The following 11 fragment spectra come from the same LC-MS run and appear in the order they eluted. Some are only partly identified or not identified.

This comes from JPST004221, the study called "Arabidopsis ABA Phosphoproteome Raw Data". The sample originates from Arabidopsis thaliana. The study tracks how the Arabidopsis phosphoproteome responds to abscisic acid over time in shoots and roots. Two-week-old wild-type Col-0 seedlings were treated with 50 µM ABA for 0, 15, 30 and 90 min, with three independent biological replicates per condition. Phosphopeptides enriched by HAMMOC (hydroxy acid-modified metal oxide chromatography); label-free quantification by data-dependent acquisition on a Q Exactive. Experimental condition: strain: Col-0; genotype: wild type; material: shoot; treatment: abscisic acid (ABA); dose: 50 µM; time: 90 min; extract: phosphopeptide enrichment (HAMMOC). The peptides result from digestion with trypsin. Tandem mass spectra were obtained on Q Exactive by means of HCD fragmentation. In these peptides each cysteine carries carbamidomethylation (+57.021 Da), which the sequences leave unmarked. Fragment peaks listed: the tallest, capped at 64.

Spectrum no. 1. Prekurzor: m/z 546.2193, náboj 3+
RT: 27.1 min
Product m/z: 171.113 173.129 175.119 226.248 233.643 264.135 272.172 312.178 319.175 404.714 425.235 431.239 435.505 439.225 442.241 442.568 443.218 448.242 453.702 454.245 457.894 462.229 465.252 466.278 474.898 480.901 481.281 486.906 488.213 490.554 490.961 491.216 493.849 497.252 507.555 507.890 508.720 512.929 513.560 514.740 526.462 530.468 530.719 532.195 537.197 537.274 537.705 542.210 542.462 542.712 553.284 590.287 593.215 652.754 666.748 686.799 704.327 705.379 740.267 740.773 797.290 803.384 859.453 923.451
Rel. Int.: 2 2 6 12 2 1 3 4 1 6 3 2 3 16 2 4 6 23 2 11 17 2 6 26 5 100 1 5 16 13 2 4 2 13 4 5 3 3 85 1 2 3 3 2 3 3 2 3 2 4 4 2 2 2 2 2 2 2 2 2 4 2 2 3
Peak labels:
175.119,y1
272.172,y2
466.278,y4
233.643,y4²⁺
686.799,y10²⁺
490.554,y11³⁺
264.135,b3-H3PO4
453.702,b7-H3PO4²⁺
537.197,b8-H3PO4²⁺
513.560,parent-H3PO4³⁺
Potential peptides: {"S[+79.9663]PPRYS[+79.9663]RS[+79.9663]PPPR": "about even", "S[+79.9663]PPRY[+79.9663]SRS[+79.9663]PPPR": "less likely"}

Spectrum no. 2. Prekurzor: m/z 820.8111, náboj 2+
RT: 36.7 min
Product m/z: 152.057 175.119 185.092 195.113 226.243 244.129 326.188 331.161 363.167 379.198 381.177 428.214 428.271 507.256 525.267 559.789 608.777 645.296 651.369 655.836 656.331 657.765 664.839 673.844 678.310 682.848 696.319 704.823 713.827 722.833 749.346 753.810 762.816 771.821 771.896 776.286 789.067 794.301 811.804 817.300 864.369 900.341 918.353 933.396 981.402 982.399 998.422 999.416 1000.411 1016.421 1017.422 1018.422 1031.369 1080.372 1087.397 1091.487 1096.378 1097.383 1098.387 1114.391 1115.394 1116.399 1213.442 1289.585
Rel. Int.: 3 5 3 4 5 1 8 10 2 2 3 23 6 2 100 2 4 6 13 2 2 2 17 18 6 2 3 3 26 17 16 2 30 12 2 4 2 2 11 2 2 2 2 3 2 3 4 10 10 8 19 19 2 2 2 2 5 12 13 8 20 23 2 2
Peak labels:
175.119,y1
428.271,y3
749.346,y6
864.369,y7
1031.369,y8
651.369,y6-H3PO4
326.188,y6-H3PO4²⁺
933.396,y8-H3PO4
657.765,y11-H3PO4²⁺
794.301,b7-H3PO4
771.821,parent-H3PO4²⁺
811.804,parent-H2O²⁺
Potential peptides: {"EVS[+79.9663]TLS[+79.9663]DPGS[+79.9663]PRR": "more likely than not", "EVST[+79.9663]LS[+79.9663]DPGS[+79.9663]PRR": "less likely"}

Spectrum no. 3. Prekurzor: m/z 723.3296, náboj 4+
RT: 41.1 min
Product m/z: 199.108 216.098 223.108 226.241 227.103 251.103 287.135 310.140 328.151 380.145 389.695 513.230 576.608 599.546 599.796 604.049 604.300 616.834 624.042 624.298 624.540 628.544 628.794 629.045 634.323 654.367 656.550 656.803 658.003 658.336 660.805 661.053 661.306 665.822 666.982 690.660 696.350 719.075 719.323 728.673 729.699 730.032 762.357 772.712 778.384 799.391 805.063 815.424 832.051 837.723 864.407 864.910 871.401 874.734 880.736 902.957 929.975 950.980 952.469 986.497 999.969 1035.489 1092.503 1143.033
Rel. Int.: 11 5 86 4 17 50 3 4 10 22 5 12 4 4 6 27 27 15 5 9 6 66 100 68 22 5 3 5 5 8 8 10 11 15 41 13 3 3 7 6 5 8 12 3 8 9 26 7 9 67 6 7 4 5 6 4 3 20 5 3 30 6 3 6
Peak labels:
654.367,y5
665.822,y11²⁺
864.407,y14²⁺
576.608,y14³⁺
999.969,y17²⁺
666.982,y17³⁺
1035.489,y18²⁺
690.660,y18³⁺
1092.503,y19²⁺
728.673,y19³⁺
1143.033,y20²⁺
762.357,y20³⁺
837.723,y22³⁺
628.544,y22⁴⁺
880.736,y23³⁺
660.805,y23⁴⁺
251.103,b2
380.145,b3
616.834,y11-H3PO4²⁺
815.424,y14-H3PO4²⁺
950.980,y17-H3PO4²⁺
986.497,y18-H3PO4²⁺
223.108,a2
719.075,parent-NH3⁴⁺
199.108,int EP-CO
216.098,int TN
227.103,int EP
287.135,int TNA
310.140,int PET-H2O
328.151,int PET
513.230,int PETNA
628.794,y22⁴⁺ 13C
629.045,y22⁴⁺ 13C2
661.053,y23⁴⁺ 13C
661.306,y23⁴⁺ 13C2
719.323,parent-NH3⁴⁺ 13C
864.910,y14²⁺ 13C
Potential peptides: {"SYEPETNAPSSPYHPAGNRT[+79.9663]PERPR": "highly likely"}
PTMs: phosphorylation on T20 | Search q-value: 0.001 | Cleavage: one end was not made by the enzyme

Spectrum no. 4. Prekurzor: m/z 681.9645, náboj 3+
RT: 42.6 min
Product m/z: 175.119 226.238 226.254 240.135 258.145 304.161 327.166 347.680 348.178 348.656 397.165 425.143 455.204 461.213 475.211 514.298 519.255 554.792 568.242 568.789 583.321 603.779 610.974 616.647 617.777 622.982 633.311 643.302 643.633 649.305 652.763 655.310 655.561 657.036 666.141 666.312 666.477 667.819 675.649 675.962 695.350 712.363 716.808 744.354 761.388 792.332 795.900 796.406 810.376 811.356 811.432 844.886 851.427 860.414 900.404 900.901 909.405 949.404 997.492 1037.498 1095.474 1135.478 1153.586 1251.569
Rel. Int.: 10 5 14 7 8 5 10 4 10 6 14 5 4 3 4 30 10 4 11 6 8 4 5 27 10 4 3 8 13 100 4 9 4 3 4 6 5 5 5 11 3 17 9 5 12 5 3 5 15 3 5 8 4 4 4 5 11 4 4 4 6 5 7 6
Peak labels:
175.119,y1
304.161,y2
514.298,y4
909.405,y7
455.204,y7²⁺
1095.474,y9
1251.569,y11
810.376,y14²⁺
258.145,b2
425.143,b3
397.165,b6²⁺
475.211,b8²⁺
1135.478,b10
568.242,b10²⁺
617.777,b11²⁺
583.321,y5-H3PO4
712.363,y6-H3PO4
792.332,y6-H2O
811.432,y7-H3PO4
997.492,y9-H3PO4
1153.586,y11-H3PO4
761.388,y14-H3PO4²⁺
844.886,y15-H3PO4²⁺
240.135,b2-H2O
327.166,b3-H3PO4
695.350,b6-H3PO4
348.178,b6-H3PO4²⁺
1037.498,b10-H3PO4
519.255,b10-H3PO4²⁺
568.789,b11-H3PO4²⁺
633.311,b12-H3PO4²⁺
716.808,b13-H3PO4²⁺
649.305,parent-H3PO4³⁺
675.962,parent-H2O³⁺
Potential peptides: {"KES[+79.9663]PRN[+0.9840]GVGEVES[+79.9663]PIER": "highly likely"}
PTMs: phosphorylation on S3, deamidation on N6 and phosphorylation on S13

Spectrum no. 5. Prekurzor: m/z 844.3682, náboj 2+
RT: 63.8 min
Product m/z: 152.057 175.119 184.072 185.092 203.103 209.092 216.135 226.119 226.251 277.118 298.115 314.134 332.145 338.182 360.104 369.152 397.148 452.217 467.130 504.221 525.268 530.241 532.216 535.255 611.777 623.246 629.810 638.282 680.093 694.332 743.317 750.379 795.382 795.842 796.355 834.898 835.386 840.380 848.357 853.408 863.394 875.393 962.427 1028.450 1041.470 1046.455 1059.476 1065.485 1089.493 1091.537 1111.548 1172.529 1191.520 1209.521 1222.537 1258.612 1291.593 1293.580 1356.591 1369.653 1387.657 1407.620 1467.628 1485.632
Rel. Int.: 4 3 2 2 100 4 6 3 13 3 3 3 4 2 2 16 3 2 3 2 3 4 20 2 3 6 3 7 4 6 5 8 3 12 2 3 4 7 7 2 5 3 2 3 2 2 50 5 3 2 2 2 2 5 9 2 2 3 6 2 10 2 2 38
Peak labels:
203.103,y2
332.145,y3
840.380,y7
1065.485,y9
1291.593,y11
216.135,b2
397.148,b3
623.246,b5
848.357,b7
1046.455,b9
1209.521,b10
1356.591,b11
1485.632,b12
185.092,y2-H2O
314.134,y3-H2O
525.268,b5-H3PO4
750.379,b7-H3PO4
1028.450,b9-H2O
1111.548,b10-H3PO4
1191.520,b10-H2O
1258.612,b11-H3PO4
629.810,b11-H3PO4²⁺
1387.657,b12-H3PO4
1467.628,b12-H2O
694.332,b12-H3PO4²⁺
369.152,a3
795.382,parent-H3PO4²⁺
226.119,int PQ
277.118,int FE
452.217,int PEPQ
638.282,int PTYFE
Potential peptides: {"SKT[+79.9663]PEPQPTYFEPS": "highly likely", "S[+79.9663]KTPEPQPTYFEPS": "less likely"}
PTMs: phosphorylation on T3 | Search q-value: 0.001 | Cleavage: one end was not made by the enzyme

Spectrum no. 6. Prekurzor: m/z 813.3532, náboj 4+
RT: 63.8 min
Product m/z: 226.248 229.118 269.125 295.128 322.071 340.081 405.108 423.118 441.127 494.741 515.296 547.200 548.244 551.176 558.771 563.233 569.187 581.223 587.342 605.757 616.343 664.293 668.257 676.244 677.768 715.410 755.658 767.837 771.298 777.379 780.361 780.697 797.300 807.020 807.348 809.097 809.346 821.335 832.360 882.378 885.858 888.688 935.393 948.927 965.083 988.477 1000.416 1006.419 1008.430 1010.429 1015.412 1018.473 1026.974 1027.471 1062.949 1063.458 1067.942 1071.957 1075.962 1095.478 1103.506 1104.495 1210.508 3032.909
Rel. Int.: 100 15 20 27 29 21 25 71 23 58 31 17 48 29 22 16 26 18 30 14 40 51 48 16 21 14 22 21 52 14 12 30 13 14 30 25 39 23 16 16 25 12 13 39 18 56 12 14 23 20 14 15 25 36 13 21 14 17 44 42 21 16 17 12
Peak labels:
587.342,y5
558.771,y9²⁺
948.927,y17²⁺
1063.458,y19²⁺
229.118,b2
882.378,b7
1010.429,b8
Potential peptides: {"DLESYHHQNNN[+0.9840]GSSFTSVDYHNDPELTK selected as M+1": "about even", "DLESYHHQN[+0.9840]NNGSSFTSVDYHNDPELTK selected as M+1": "less likely", "DLESYHHQNN[+0.9840]NGSSFTSVDYHNDPELTK selected as M+1": "less likely"}

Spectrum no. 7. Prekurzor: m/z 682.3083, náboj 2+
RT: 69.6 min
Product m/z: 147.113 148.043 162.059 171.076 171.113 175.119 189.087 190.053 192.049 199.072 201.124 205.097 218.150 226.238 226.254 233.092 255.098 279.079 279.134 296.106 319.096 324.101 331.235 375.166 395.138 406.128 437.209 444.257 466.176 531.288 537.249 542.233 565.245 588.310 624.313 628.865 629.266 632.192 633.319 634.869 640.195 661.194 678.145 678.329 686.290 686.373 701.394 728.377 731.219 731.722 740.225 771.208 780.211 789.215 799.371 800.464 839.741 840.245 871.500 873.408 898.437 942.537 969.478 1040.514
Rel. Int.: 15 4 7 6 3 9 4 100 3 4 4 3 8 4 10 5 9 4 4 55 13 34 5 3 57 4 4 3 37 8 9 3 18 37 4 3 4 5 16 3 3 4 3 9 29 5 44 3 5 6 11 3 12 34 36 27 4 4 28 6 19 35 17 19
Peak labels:
175.119,y1
542.233,y4
629.266,y5
686.290,y6
799.371,y7
898.437,y8
969.478,y9
1040.514,y10
324.101,b2
395.138,b3
466.176,b4
565.245,b5
678.329,b6
444.257,y4-H3PO4
531.288,y5-H3PO4
588.310,y6-H3PO4
701.394,y7-H3PO4
800.464,y8-H3PO4
871.500,y9-H3PO4
942.537,y10-H3PO4
296.106,a2
537.249,a5
633.319,parent-H3PO4²⁺
171.113,int AV
201.124,int SL
Potential peptides: {"CYAAVLGSSLS[+79.9663]R": "more likely than not", "CYAAVLGSS[+79.9663]LSR": "less likely"}

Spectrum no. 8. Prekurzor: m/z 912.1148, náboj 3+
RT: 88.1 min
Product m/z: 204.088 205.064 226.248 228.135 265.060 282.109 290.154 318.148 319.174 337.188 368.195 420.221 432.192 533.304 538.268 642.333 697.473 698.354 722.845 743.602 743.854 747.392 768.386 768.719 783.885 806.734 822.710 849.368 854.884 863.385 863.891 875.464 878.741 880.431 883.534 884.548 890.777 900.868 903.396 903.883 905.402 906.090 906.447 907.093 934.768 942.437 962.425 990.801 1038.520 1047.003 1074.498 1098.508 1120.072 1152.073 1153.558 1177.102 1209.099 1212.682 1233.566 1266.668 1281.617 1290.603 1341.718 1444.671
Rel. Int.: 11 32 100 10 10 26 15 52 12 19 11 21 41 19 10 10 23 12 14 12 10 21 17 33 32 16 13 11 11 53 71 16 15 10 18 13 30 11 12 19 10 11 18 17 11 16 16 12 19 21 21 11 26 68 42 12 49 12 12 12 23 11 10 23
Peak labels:
697.473,y6
883.534,y8
1212.682,y12
1341.718,y13
1047.003,y20²⁺
1152.073,y22²⁺
1209.099,y23²⁺
205.064,b2
318.148,b3
432.192,b4
642.333,b6
368.195,b4-CH4SO
290.154,a3
890.777,parent-CH4SO³⁺
906.447,parent-NH3³⁺
Potential peptides: {"M[+15.9949]GINPIMM[+31.9898]SAGELESGNAGEPAKLIR": "less likely", "M[+15.9949]GINPIM[+31.9898]MSAGELESGNAGEPAKLIR": "less likely"}

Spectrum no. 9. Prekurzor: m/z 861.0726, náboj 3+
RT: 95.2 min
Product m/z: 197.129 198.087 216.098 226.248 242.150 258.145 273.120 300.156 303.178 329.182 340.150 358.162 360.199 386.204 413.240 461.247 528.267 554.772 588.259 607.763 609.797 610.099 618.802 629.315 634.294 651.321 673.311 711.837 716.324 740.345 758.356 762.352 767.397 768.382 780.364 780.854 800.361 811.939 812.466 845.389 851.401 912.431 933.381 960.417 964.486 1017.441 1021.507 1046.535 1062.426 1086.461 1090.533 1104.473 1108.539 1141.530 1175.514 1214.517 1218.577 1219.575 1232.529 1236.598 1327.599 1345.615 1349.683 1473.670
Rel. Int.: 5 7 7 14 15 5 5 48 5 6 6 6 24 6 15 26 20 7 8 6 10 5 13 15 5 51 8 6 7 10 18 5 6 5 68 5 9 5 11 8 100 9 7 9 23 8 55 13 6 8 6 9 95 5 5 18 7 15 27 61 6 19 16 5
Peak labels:
303.178,y2
360.199,y3
461.247,y4
651.321,y5
780.364,y6
851.401,y7
964.486,y8
1021.507,y9
1108.539,y10
554.772,y10²⁺
1236.598,y11
618.802,y11²⁺
1349.683,y12
912.431,y17²⁺
1141.530,y21²⁺
300.156,b3
413.240,b4
528.267,b5
629.315,b6
758.356,b7
845.389,b8
960.417,b9
1017.441,b10
1104.473,b11
1232.529,b12
1345.615,b13
1473.670,b14
634.294,y5-NH3
762.352,y6-H2O
1090.533,y10-H2O
1218.577,y11-H2O
1219.575,y11-NH3
609.797,y11-H2O²⁺
740.345,b7-H2O
1086.461,b11-H2O
1214.517,b12-H2O
1327.599,b13-H2O
198.087,int SQ-H2O
216.098,int SQ
242.150,int QI
258.145,int SGL
273.120,int GSQ
329.182,int SQI
340.150,int ELD-H2O
358.162,int ELD
386.204,int GSQI
Potential peptides: {"AVELDTESDGSQIQSGLAEW[+3.9949]TGQR": "highly likely"}
PTMs: oxidation to kynurenine on W20 | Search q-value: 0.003

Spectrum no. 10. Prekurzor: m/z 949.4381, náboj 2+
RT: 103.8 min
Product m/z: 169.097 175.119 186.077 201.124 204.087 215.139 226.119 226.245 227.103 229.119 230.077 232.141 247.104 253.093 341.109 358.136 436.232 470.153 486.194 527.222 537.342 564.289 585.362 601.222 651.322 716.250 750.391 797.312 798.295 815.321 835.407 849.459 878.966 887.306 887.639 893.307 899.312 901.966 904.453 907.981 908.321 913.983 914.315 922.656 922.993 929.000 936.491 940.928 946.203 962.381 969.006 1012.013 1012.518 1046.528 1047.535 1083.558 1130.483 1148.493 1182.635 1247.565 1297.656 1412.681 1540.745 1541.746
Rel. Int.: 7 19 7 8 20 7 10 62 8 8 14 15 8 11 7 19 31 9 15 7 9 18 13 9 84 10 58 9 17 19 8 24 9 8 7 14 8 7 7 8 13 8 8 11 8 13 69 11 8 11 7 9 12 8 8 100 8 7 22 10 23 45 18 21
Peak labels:
175.119,y1
232.141,y2
436.232,y4
564.289,y5
651.322,y6
750.391,y7
849.459,y8
936.491,y9
1083.558,y10
1182.635,y11
1297.656,y12
1412.681,y13
1540.745,y14
230.077,b2
358.136,b3
486.194,b4
601.222,b5
716.250,b6
815.321,b7
962.381,b8
1148.493,b10
1247.565,b11
341.109,b3-NH3
797.312,b7-H2O
798.295,b7-NH3
1130.483,b10-H2O
940.928,parent-NH3²⁺
1541.746,y14 13C
Potential peptides: {"N[+0.9840]NQQDDVFSVVSQGFGR": "more likely than not", "NN[+0.9840]QQDDVFSVVSQGFGR": "less likely"}

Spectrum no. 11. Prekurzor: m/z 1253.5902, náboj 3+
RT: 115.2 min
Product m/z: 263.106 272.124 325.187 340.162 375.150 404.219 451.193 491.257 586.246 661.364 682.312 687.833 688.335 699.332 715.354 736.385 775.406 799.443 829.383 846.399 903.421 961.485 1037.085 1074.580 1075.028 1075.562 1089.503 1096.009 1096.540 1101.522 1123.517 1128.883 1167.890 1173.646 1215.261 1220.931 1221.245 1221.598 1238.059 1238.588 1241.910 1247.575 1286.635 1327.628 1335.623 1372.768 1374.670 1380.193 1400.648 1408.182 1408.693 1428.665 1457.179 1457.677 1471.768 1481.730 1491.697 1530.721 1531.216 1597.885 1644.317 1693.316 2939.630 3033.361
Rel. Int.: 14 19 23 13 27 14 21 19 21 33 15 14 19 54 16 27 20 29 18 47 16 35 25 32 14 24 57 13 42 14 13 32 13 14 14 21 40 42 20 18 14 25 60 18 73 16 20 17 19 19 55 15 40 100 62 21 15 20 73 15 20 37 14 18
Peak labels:
404.219,y4
491.257,y5
661.364,y7
775.406,y8
961.485,y9
1074.580,y10
1173.646,y11
1471.768,y15
736.385,y15²⁺
1123.517,y22²⁺
1335.623,y26²⁺
1428.665,y27²⁺
1457.179,y28²⁺
1530.721,y29²⁺
375.150,b4
586.246,b6
699.332,b7
846.399,b8
903.421,b9
1089.503,b10
1286.635,y26-H3PO4²⁺
1408.182,y28-H3PO4²⁺
1481.730,y29-H3PO4²⁺
682.312,b7-NH3
829.383,b8-NH3
1220.931,parent-H3PO4³⁺
1247.575,parent-H2O³⁺
325.187,int PNL
715.354,int PNLFGW
1408.693,y28-H3PO4²⁺ 13C
1457.677,y28²⁺ 13C
Potential peptides: {"ASTDPNLFGWPVVEHGGPMQS[+79.9663]PGGSVLWNGISTGAR": "highly likely"}
PTMs: phosphorylation on S21 | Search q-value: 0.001